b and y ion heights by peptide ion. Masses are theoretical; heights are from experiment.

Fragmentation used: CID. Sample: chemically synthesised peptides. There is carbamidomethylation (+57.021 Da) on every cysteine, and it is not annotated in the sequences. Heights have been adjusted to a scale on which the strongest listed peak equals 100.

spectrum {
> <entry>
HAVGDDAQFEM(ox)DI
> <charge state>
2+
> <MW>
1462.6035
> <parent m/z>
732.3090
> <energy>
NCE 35
209.10 : 1 "b2";
247.13 : 6 "y2";
298.13 : 1 "b6 2+";
308.17 : 4 "b3";
365.19 : 1 "b4";
394.16 : 19 "y3";
471.21 : 1 "b9 2+";
480.22 : 5 "b5";
523.21 : 21 "y4";
535.73 : 4 "b10 2+";
595.25 : 11 "b6";
609.25 : 28 "b11 2+";
666.76 : 82 "b12 2+";
670.28 : 69 "y5";
794.34 : 100 "b8";
798.33 : 16 "y6";
869.37 : 7 "y7";
941.41 : 63 "b9";
984.40 : 4 "y8";
1070.45 : 52 "b10";
1099.42 : 1 "y9";
1156.45 : 10 "y10";
1217.49 : 25 "b11";
1255.51 : 1 "y11";
1326.55 : 1 "y12";
1332.52 : 4 "b12"
}

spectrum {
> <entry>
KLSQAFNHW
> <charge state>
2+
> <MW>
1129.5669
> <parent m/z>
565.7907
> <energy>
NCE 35
205.10 : 11 "y1";
229.14 : 1 "b4 2+";
242.19 : 11 "b2";
302.14 : 1 "y4 2+";
329.22 : 3 "b3";
338.19 : 1 "b6 2+";
342.16 : 17 "y2";
395.22 : 2 "b7 2+";
401.69 : 1 "y6 2+";
445.20 : 1 "y7 2+";
456.20 : 17 "y3";
457.28 : 4 "b4";
463.75 : 100 "b8 2+";
501.74 : 3 "y8 2+";
528.31 : 8 "b5";
603.27 : 14 "y4";
674.30 : 22 "y5";
675.38 : 19 "b6";
789.43 : 31 "b7";
802.36 : 6 "y6";
889.40 : 66 "y7";
926.48 : 42 "b8";
1002.48 : 39 "y8"
}

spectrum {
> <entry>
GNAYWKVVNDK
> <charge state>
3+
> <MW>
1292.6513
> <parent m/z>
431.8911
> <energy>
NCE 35
131.57 : 1 "y2 2+";
147.11 : 2 "y1";
172.07 : 18 "b2";
188.59 : 1 "y3 2+";
238.13 : 5 "y4 2+";
243.11 : 8 "b3";
262.14 : 1 "y2";
287.66 : 6 "y5 2+";
351.71 : 13 "y6 2+";
376.18 : 21 "y3";
406.17 : 4 "b4";
410.21 : 9 "b7 2+";
444.75 : 74 "y7 2+";
459.75 : 2 "b8 2+";
475.25 : 30 "y4";
516.77 : 2 "b9 2+";
526.28 : 54 "y8 2+";
561.80 : 100 "y9 2+";
574.28 : 18 "b10 2+";
574.32 : 18 "y5";
592.25 : 2 "b5";
618.82 : 2 "y10 2+";
702.41 : 1 "y6";
720.35 : 1 "b6";
819.41 : 1 "b7";
888.49 : 1 "y7";
918.48 : 1 "b8";
1032.53 : 1 "b9"
}

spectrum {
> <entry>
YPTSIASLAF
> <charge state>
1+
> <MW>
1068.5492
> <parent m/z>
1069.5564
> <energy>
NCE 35
350.21 : 1 "y3";
362.17 : 7 "b3";
437.24 : 3 "y4";
449.20 : 2 "b4";
508.28 : 4 "y5";
562.29 : 19 "b5";
621.36 : 3 "y6";
633.32 : 47 "b6";
708.39 : 4 "y7";
720.36 : 20 "b7";
809.44 : 1 "y8";
833.44 : 86 "b8";
904.48 : 100 "b9";
906.49 : 5 "y9"
}

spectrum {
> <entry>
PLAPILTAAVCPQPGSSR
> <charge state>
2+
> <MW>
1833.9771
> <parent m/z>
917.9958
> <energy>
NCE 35
262.15 : 1 "y2";
282.18 : 7 "b3";
349.18 : 1 "y3";
379.23 : 2 "b4";
406.20 : 1 "y4";
492.32 : 8 "b5";
494.24 : 1 "y9 2+";
503.26 : 38 "y5";
565.27 : 1 "y11 2+";
605.40 : 17 "b6";
615.80 : 1 "y12 2+";
631.32 : 2 "y6";
672.34 : 2 "y13 2+";
706.45 : 10 "b7";
728.37 : 77 "y7";
777.41 : 52 "y15 2+";
777.49 : 52 "b8";
812.93 : 15 "y16 2+";
848.52 : 22 "b9";
869.47 : 1 "y17 2+";
888.40 : 100 "y8";
947.59 : 32 "b10";
987.47 : 42 "y9";
1058.50 : 48 "y10";
1107.62 : 28 "b11";
1129.54 : 33 "y11";
1204.68 : 1 "b12";
1230.59 : 38 "y12";
1332.73 : 20 "b13";
1343.67 : 12 "y13";
1429.79 : 1 "b14";
1456.76 : 1 "y14";
1486.81 : 1 "b15";
1553.81 : 17 "y15";
1573.84 : 1 "b16";
1624.85 : 2 "y16";
1660.87 : 1 "b17"
}

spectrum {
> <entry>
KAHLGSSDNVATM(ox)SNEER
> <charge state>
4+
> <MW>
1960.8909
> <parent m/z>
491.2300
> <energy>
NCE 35
150.77 : 1 "b4 3+";
169.10 : 1 "b3 2+";
175.12 : 4 "y1";
200.14 : 1 "b2";
217.11 : 1 "y3 2+";
225.64 : 2 "b4 2+";
254.16 : 7 "b5 2+";
266.14 : 1 "b8 3+";
274.13 : 2 "y4 2+";
297.67 : 6 "b6 2+";
304.15 : 31 "b9 3+";
304.16 : 31 "y2";
317.64 : 8 "y5 2+";
337.17 : 22 "b10 3+";
337.20 : 22 "b3";
341.19 : 4 "b7 2+";
360.85 : 35 "b11 3+";
391.16 : 20 "y6 2+";
394.54 : 14 "b12 3+";
398.70 : 8 "b8 2+";
433.20 : 30 "y3";
441.68 : 53 "y7 2+";
443.55 : 16 "b13 3+";
450.28 : 6 "b4";
455.72 : 57 "b9 2+";
472.56 : 17 "b14 3+";
477.20 : 15 "y8 2+";
505.26 : 86 "b10 2+";
507.30 : 3 "b5";
510.57 : 3 "b15 3+";
526.74 : 5 "y9 2+";
540.78 : 100 "b11 2+";
547.25 : 26 "y4";
553.59 : 16 "b16 3+";
583.76 : 1 "y10 2+";
591.30 : 33 "b12 2+";
594.34 : 2 "b6";
596.60 : 9 "b17 3+";
634.28 : 44 "y5";
641.27 : 1 "y11 2+";
664.82 : 14 "b13 2+";
708.33 : 6 "b14 2+";
756.82 : 5 "y14 2+";
765.35 : 4 "b15 2+";
781.31 : 19 "y6";
796.39 : 1 "b8";
813.36 : 1 "y15 2+";
829.88 : 1 "b16 2+";
882.36 : 22 "y7";
894.40 : 1 "b17 2+";
910.44 : 2 "b9";
953.40 : 4 "y8";
1009.51 : 1 "b10";
1080.54 : 1 "b11"
}

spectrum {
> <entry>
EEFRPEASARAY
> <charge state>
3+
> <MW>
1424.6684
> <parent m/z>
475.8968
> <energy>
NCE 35
182.08 : 3 "y1";
205.11 : 1 "y3 2+";
253.12 : 2 "y2";
259.09 : 1 "b2";
281.63 : 1 "b4 2+";
284.15 : 16 "y5 2+";
319.67 : 11 "y6 2+";
330.16 : 1 "b5 2+";
384.19 : 3 "y7 2+";
394.68 : 1 "b6 2+";
406.16 : 1 "b3";
409.22 : 8 "y3";
430.20 : 1 "b7 2+";
432.71 : 100 "y8 2+";
473.72 : 1 "b8 2+";
480.26 : 13 "y4";
509.24 : 1 "b9 2+";
510.76 : 53 "y9 2+";
562.26 : 1 "b4";
567.29 : 56 "y5";
584.30 : 22 "y10 2+";
622.80 : 1 "b11 2+";
638.33 : 26 "y6";
648.82 : 1 "y11 2+";
659.31 : 1 "b5";
767.37 : 1 "y7";
788.36 : 1 "b6";
859.39 : 1 "b7";
864.42 : 3 "y8";
946.43 : 1 "b8"
}

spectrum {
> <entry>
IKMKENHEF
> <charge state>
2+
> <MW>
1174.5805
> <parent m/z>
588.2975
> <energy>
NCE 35
166.09 : 1 "y1";
242.19 : 1 "b2";
251.16 : 1 "b4 2+";
295.13 : 3 "y2";
338.14 : 1 "y5 2+";
373.23 : 1 "b3";
402.19 : 1 "y6 2+";
432.19 : 8 "y3";
441.24 : 3 "b7 2+";
467.71 : 1 "y7 2+";
501.32 : 1 "b4";
505.76 : 100 "b8 2+";
546.23 : 1 "y4";
630.36 : 1 "b5";
675.27 : 1 "y5";
744.41 : 1 "b6";
803.37 : 1 "y6";
881.47 : 5 "b7";
934.41 : 1 "y7";
1010.51 : 27 "b8";
1062.50 : 1 "y8"
}

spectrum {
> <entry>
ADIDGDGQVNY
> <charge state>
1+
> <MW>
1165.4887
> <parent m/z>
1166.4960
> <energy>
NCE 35
395.19 : 1 "y3";
415.18 : 1 "b4";
472.20 : 1 "b5";
523.25 : 3 "y4";
580.27 : 6 "y5";
587.23 : 7 "b6";
644.25 : 2 "b7";
695.30 : 3 "y6";
752.32 : 18 "y7";
772.31 : 41 "b8";
867.35 : 9 "y8";
871.38 : 100 "b9";
980.43 : 8 "y9";
985.42 : 51 "b10";
1095.46 : 1 "y10"
}

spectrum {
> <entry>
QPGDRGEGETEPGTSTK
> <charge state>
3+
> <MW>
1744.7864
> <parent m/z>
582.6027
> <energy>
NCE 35
168.10 : 1 "y3 2+";
218.62 : 1 "y4 2+";
226.12 : 1 "b2";
247.13 : 1 "y5 2+";
248.16 : 2 "y2";
283.14 : 1 "b3";
295.66 : 24 "y6 2+";
306.15 : 1 "b6 2+";
335.19 : 4 "y3";
360.18 : 1 "y7 2+";
398.17 : 1 "b4";
399.18 : 3 "b8 2+";
410.71 : 9 "y8 2+";
436.24 : 2 "y4";
463.70 : 1 "b9 2+";
475.23 : 2 "y9 2+";
493.26 : 5 "y5";
503.74 : 3 "y10 2+";
514.23 : 1 "b10 2+";
554.27 : 1 "b5";
568.26 : 1 "y11 2+";
578.75 : 2 "b11 2+";
590.31 : 100 "y6";
596.77 : 1 "y12 2+";
611.29 : 1 "b6";
627.27 : 1 "b12 2+";
655.78 : 1 "b13 2+";
674.82 : 6 "y13 2+";
706.31 : 1 "b14 2+";
719.36 : 13 "y7";
732.33 : 5 "y14 2+";
749.82 : 1 "b15 2+";
760.84 : 26 "y15 2+";
797.35 : 1 "b8";
800.35 : 5 "b16 2+";
809.37 : 1 "y16 2+";
820.40 : 17 "y8";
926.40 : 1 "b9";
949.45 : 1 "y9";
1006.47 : 4 "y10";
1027.44 : 1 "b10";
1135.51 : 1 "y11";
1156.49 : 1 "b11";
1192.53 : 1 "y12"
}

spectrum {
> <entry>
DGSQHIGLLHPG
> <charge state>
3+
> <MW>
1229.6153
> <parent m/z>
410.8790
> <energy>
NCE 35
173.06 : 39 "b2";
173.09 : 39 "y2";
212.12 : 3 "y4 2+";
260.09 : 8 "b3";
263.11 : 2 "b5 2+";
268.66 : 9 "y5 2+";
297.17 : 11 "y6 2+";
310.15 : 6 "y3";
319.65 : 5 "b6 2+";
348.16 : 47 "b7 2+";
353.72 : 43 "y7 2+";
388.15 : 14 "b4";
404.70 : 1 "b8 2+";
422.25 : 34 "y8 2+";
423.24 : 39 "y4";
461.24 : 3 "b9 2+";
486.27 : 89 "y9 2+";
525.21 : 8 "b5";
529.77 : 100 "b10 2+";
529.79 : 100 "y10 2+";
536.32 : 22 "y5";
558.30 : 33 "y11 2+";
578.30 : 9 "b11 2+";
593.34 : 41 "y6";
638.29 : 1 "b6";
695.31 : 1 "b7";
706.42 : 6 "y7";
808.39 : 1 "b8";
843.48 : 1 "y8";
921.48 : 1 "b9"
}